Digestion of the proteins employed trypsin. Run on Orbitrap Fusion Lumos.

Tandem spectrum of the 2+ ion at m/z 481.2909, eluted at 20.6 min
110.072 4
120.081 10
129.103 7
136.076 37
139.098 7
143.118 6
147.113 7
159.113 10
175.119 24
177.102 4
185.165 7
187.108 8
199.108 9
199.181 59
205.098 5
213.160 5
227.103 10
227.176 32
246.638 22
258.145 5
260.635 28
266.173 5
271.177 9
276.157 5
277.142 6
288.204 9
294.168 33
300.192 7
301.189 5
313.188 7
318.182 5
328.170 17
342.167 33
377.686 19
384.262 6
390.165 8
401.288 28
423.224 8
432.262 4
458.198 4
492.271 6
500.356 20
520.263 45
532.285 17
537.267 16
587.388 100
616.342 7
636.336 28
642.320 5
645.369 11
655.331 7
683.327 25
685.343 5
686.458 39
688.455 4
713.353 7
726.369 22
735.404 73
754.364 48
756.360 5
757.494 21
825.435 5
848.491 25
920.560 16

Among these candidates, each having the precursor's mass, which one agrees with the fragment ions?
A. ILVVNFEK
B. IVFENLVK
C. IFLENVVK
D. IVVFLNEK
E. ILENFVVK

Which one? A, ILVVNFEK.

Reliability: near certain, 99%
Interpreted peaks: 120.081 -> imm F; 129.103 -> y(1)-H2O+; 147.113 -> y(1)+; 199.181 -> a(2)+; 227.176 -> b(2)+; 258.145 -> y(2)-H2O+; 276.157 -> y(2)+; 313.188 -> int VVN; 423.224 -> y(3)+; 537.267 -> y(4)+; 636.336 -> y(5)+; 735.404 -> y(6)+; 848.491 -> y(7)+
Looks chimeric with: RHPEYAVSVLLR/3 at m/z 480.61, with 175.119 -> y(1)+; 288.204 -> y(2)+; 294.168 -> b(2)+; 401.288 -> y(3)+; 500.356 -> y(4)+; 520.263 -> b(4)+; 587.388 -> y(5)+; 683.327 -> b(5)+; 686.458 -> y(6)+; 754.364 -> b(6)+; 757.494 -> y(7)+; 920.560 -> y(8)+